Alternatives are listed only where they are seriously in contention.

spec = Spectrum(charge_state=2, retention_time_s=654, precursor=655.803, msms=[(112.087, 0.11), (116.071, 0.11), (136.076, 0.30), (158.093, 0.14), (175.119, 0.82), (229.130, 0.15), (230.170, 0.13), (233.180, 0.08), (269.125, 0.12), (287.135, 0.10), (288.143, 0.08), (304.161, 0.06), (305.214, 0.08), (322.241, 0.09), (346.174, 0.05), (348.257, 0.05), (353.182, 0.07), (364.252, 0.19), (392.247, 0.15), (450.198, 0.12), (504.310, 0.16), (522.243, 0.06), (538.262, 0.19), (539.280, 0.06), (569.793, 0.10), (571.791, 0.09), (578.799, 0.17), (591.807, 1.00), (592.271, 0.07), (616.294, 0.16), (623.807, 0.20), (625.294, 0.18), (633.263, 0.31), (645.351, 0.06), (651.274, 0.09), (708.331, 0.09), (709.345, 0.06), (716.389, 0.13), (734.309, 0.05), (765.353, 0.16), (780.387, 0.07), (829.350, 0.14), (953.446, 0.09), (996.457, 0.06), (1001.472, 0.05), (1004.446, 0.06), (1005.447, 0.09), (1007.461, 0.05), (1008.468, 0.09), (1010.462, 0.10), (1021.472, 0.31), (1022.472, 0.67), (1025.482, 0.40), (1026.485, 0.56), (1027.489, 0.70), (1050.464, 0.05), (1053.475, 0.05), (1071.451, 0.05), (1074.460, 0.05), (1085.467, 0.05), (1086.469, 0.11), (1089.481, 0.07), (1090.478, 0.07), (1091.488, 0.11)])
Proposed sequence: [+304.2071]-SM[+15.9949]M[+15.9949]SAYER (prob. 99%)
Modifications: a TMTpro tag on the N-terminus, oxidation on M2 and oxidation on M3; Formula: C47[13C]7H88N12[15N]2O19S2; Calculated mass: 1309.5967 Da; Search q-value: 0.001; Measured neutral mass: 1309.591 Da; Residues the ladder does not order: A5-Y6
Peak identities:
112.087: R-17 immonium
136.076: Y immonium
158.093: y1-17
175.119: y1
287.135: y2-17
304.161: y2
305.214: tag ion
364.252: a1
392.247: b1
450.198: y3-17
538.262: y4
539.280: b2
623.807: p-64(2+)
625.294: y5
708.331: y6-64
780.387: b5-64

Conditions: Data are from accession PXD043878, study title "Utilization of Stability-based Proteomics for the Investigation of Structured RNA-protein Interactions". The sample is from Homo sapiens. The sample: strain: LNCaP; material: nuclear lysate. Enzymatic digestion was performed using trypsin. MS/MS on Orbitrap Exploris 480, fragmentation by HCD.